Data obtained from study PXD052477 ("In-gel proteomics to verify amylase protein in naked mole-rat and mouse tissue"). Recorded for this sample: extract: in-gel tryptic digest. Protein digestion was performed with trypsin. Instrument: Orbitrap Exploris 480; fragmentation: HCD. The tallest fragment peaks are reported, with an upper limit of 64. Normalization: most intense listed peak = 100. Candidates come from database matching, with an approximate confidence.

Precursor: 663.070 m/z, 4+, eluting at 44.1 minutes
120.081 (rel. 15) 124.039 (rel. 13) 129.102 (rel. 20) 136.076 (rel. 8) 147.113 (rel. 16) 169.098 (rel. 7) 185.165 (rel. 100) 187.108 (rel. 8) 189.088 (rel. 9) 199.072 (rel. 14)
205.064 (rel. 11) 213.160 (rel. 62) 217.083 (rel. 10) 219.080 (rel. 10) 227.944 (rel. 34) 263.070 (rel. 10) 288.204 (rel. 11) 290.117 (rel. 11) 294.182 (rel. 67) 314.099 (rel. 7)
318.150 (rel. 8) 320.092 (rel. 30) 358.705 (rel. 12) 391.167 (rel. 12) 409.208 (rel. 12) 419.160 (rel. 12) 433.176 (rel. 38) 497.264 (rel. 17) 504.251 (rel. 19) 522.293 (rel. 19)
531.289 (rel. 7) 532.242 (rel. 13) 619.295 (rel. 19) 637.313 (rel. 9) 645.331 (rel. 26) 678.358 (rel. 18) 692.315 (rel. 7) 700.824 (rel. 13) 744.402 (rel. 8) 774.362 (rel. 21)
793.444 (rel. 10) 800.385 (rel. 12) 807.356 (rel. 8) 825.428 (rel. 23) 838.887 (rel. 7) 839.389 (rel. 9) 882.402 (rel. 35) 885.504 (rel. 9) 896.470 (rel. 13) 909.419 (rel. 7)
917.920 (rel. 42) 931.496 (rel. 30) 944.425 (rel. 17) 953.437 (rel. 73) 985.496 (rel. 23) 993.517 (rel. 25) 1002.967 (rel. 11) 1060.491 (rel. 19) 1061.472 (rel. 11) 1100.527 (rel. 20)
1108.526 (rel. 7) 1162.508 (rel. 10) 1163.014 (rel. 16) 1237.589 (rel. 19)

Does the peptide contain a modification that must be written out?
Yes, it is modified: oxidation on M5.

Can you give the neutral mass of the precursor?
Mass (neutral) 2648.251 Da, computed as (m/z − 1.00728) × 4.

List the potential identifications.
IVIGM[Oxidation]DVAASEFYHDGKYDLDFK [almost certain]

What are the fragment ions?
120.081	Imm-F
129.102	y(1)-H2O
136.076	Imm-Y
147.113	y(1)
185.165	a(2)
189.088	internal SE-CO
199.072	internal SE-H2O
205.064	internal GM[Oxidation]
213.160	b(2)
217.083	internal SE
263.070	internal M[Oxidation]D
294.182	y(2)
318.150	internal IGM[Oxidation]
320.092	internal GM[Oxidation]D
409.208	y(3)
419.160	internal GM[Oxidation]DV
433.176	internal IGM[Oxidation]D
522.293	y(4)
619.295	y(10) 2+
637.313	y(5)
645.331	b(6)
692.315	y(11)-NH3 2+
700.824	y(11) 2+
744.402	b(7)
774.362	y(12) 2+
800.385	y(6)
838.887	y(13) 2+
839.389	y(13) 2+ isotope
882.402	y(14) 2+
909.419	y(15)-NH3 2+
917.920	y(15) 2+
944.425	y(16)-H2O 2+
953.437	y(16) 2+
985.496	y(8)
1002.967	y(17) 2+
1060.491	y(18) 2+
1100.527	y(9)
1162.508	y(20) 2+
1163.014	y(20) 2+ isotope
1237.589	y(10)

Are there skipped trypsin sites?
The sequence shows 1: after K17.

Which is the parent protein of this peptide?
phosphopyruvate hydratase (Eno2, G5CAR8, Heterocephalus glaber), residues 240 to 262.